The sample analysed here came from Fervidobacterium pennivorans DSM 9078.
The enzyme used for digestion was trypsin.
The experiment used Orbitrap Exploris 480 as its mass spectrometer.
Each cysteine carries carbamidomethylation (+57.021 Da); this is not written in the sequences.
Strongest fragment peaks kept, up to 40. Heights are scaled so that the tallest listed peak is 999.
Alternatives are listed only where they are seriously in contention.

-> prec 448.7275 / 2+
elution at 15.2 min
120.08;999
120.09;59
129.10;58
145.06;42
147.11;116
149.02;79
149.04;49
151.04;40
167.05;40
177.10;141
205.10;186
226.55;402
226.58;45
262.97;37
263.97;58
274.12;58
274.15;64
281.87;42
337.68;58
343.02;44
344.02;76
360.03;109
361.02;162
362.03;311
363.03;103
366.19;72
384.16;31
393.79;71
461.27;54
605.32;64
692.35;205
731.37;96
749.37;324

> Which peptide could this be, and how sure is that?
FGSGSGGTVK, 0.99

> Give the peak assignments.
imm F 120.08
y(9) 749.37
y(8) 692.35
b(2) 205.10
a(2) 177.10
y(1) 147.11
y(9)-H2O 731.37
y(9)-H2O²⁺ 366.19
y(7) 605.32
y(1)-H2O 129.10
y(8)-H2O²⁺ 337.68
b(3)-H2O 274.12
y(5) 461.27
internal-GS 145.06

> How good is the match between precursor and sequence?
Since the calculated m/z is 448.7272, the error works out to +0.6 ppm.